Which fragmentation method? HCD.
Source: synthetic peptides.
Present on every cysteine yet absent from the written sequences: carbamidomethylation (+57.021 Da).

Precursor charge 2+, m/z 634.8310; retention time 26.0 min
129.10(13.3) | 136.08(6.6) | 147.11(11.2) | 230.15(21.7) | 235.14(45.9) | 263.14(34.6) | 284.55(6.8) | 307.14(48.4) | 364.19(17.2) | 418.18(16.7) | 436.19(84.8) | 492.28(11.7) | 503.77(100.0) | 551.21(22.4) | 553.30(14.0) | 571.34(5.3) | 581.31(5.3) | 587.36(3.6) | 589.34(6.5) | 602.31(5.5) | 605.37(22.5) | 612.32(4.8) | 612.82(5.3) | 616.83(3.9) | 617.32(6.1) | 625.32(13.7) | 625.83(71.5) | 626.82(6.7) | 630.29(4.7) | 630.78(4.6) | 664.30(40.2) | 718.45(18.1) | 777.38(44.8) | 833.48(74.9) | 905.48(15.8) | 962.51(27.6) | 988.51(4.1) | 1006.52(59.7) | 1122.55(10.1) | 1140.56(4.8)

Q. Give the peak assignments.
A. 147.11 [y1 +K], 307.14 [y2 +C], 436.19 [y3 +E], 551.21 [y4 +D], 664.30 [y5 +L], 777.38 [y6 +I], 905.48 [y7 +K], 1006.52 [y8 +T], 503.77 [y8(2+)], 553.30 [y9(2+) +V], 263.14 [b2 +YV], 364.19 [b3 +T], 492.28 [b4 +K], 605.37 [b5 +I], 718.45 [b6 +L], 833.48 [b7 +D], 962.51 [b8 +E], 1122.55 [b9 +C], 129.10 [y1-H2O], 418.18 [y3-H2O], 988.51 [y8-H2O], 587.36 [b5-H2O], 235.14 [a2], 625.83 [precursor-H2O(2+)], 230.15 [internal TK], 136.08 [imm. Y]

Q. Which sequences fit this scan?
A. YVTKILDECK [very high, 99%]

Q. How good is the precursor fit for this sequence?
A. The calculated m/z comes out at 634.8314, for an error of -0.6 ppm.

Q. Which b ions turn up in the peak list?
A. b2, b3, b4, b5, b6, b7, b8 and b9.